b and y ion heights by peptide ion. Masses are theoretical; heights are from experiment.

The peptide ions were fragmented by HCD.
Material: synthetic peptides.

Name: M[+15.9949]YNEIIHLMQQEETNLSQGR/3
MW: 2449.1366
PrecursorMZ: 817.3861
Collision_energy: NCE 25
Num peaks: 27
175.119 15 y1
232.140 11 y2
311.106 33 b2
360.199 11 y3
447.231 78 y4
459.213 15 b7++
515.755 22 b8++
554.192 7 b4
560.315 33 y5
645.305 56 b10++
674.358 63 y6
709.334 44 b11++
773.855 59 b12++
775.406 70 y7
780.360 11 b6
835.899 33 y14++
838.376 30 b13++
892.441 30 y15++
904.448 85 y8
948.983 11 y16++
1002.464 48 b16++
1013.505 26 y17++
1030.503 30 b8
1033.491 63 y9
1070.526 100 y18++
1161.549 59 y10
1289.602 41 b10

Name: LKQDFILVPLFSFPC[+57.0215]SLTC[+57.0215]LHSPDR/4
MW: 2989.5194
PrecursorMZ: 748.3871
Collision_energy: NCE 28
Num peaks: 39
175.119 8 y1
242.186 2 b2
373.216 1 b6++
387.199 11 y3
429.758 2 b7++
474.231 15 y4
479.292 3 b8++
481.555 16 y12+++
485.272 2 b4
493.230 2 y8++
527.818 3 b9++
530.578 3 y13+++
549.772 1 y9++
593.288 6 y10++
611.290 10 y5
632.340 9 b5
673.303 10 y11++
678.657 35 y17+++
701.411 3 b12++
711.680 3 y18+++
721.829 100 y12++
724.374 4 y6
745.424 22 b6
795.364 18 y13++
838.880 17 y14++
858.508 29 b7
884.404 8 y7
912.414 37 y15++
957.577 44 b8
968.956 8 y16++
985.452 8 y8
1017.482 41 y17++
1098.536 3 y9
1167.714 4 b10
1185.568 6 y10
1345.599 2 y11
1401.814 2 b12
1442.651 18 y12
1589.720 2 y13

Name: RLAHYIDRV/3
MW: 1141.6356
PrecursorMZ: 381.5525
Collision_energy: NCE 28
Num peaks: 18
118.086 2 y1
239.648 45 b4++
270.192 5 b2
274.187 20 y2
321.180 9 b5++
333.184 5 y5++
341.230 89 b3
389.214 35 y3
401.714 7 y6++
435.235 4 b7++
437.233 2 y7++
478.288 100 b4
493.775 2 y8++
502.298 92 y4
641.352 7 b5
665.362 79 y5
802.421 2 y6
873.458 2 y7

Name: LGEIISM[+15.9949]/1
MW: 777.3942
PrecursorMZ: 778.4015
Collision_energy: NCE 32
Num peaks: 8
166.053 28 y1
171.113 14 b2
253.085 40 y2
300.155 100 b3
366.169 15 y3
413.239 56 b4
479.253 2 y4
526.324 5 b5

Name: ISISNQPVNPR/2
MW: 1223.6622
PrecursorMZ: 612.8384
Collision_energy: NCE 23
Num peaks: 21
201.123 12 b2
272.172 35 y2
314.207 2 b3
355.701 1 y6++
386.215 15 y3
401.239 7 b4
412.722 2 y7++
456.238 5 y8++
485.283 2 y4
512.780 29 y9++
515.282 5 b5
556.296 9 y10++
582.336 100 y5
643.341 19 b6
710.394 21 y6
824.437 23 y7
839.462 6 b8
911.469 54 y8
953.505 12 b9
1024.553 10 y9
1111.585 8 y10

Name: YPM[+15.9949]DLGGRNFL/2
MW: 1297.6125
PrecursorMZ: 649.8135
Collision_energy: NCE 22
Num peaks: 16
132.102 6 y1
261.123 8 b2
279.170 25 y2
408.159 3 b3
510.732 14 b9++
519.755 23 y9++
523.186 7 b4
568.282 100 y10++
584.266 40 b10++
606.336 6 y5
636.270 23 b5
663.357 33 y6
776.441 15 y7
891.468 16 y8
1020.457 21 b9
1038.504 17 y9

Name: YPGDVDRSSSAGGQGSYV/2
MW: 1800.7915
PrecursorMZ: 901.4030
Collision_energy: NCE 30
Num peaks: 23
261.123 26 b2
281.150 77 y2
433.172 28 b4
532.240 12 b5
667.305 16 y7
689.305 47 b14++
717.816 33 b15++
738.342 25 y8
761.332 88 b16++
803.368 16 b7
819.871 100 y17++
825.374 16 y9
842.864 35 b17++
977.432 26 b9
1064.464 23 b10
1135.501 56 b11
1192.523 33 b12
1249.544 39 b13
1270.566 23 y13
1377.603 26 b14
1521.656 32 b16
1541.683 23 y16
1638.735 16 y17

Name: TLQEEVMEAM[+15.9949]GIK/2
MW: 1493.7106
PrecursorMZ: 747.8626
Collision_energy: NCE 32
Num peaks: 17
147.113 29 y1
215.139 54 b2
260.197 4 y2
317.218 26 y3
343.198 31 b3
464.254 20 y4
472.240 13 b4
535.291 45 y5
601.283 11 b5
640.797 4 y11++
664.333 49 y6
700.351 5 b6
795.374 100 y7
894.442 56 y8
1023.485 49 y9
1152.527 54 y10
1280.586 18 y11

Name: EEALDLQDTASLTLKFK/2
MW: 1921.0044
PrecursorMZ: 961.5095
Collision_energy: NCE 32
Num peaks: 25
147.113 30 y1
259.092 69 b2
294.181 52 y2
330.130 100 b3
422.276 47 y3
443.214 17 b4
535.360 27 y4
558.241 29 b5
636.408 41 y5
671.325 17 b6
682.893 14 y12++
749.492 10 y6
796.948 11 y14++
799.383 7 b7
832.467 17 y15++
836.524 37 y7
888.457 8 b16++
907.561 29 y8
1008.609 48 y9
1086.495 7 b10
1123.636 88 y10
1251.694 79 y11
1364.778 47 y12
1479.805 84 y13
1592.889 12 y14